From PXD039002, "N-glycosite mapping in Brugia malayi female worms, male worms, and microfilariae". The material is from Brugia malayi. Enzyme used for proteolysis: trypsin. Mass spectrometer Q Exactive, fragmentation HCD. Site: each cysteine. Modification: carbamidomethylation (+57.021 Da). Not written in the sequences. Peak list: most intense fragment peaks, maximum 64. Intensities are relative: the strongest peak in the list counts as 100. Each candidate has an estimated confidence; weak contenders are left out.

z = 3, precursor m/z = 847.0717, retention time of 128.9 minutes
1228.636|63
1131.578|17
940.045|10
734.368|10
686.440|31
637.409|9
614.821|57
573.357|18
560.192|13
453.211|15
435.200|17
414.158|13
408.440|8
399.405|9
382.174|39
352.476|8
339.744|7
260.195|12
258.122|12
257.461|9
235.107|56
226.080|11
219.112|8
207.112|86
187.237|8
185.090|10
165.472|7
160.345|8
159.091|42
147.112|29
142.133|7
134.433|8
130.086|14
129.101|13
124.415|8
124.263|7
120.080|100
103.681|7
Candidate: SFFAWLSDNQDPSNDEIAELIK
Confidence: 0.90
Modifications: none; Molecular formula: C114H167N27O39; Share of listed intensity explained: 82%; Bond coverage: 9 of 21; Organism: Brugia malayi; Precursor neutral mass: 2538.193 Da; Order taken from the database: S1-F2, W5-D11, S13-E16, A18-L20
Matched peaks: 120.080 -> imm F, 129.101 -> y1-H2O, 130.086 -> y1-NH3, 147.112 -> y1, 159.091 -> imm W, 185.090 -> PS internal, 207.112 -> a2, 219.112 -> FA internal, 235.107 -> b2, 258.122 -> AW internal, 260.195 -> y2, 382.174 -> b3, 414.158 -> DPSN internal, 435.200 -> b4-H2O, 453.211 -> b4, 573.357 -> y5, 614.821 -> y11++, 686.440 -> y6, 734.368 -> b6-H2O, 1131.578 -> y10, 1228.636 -> y11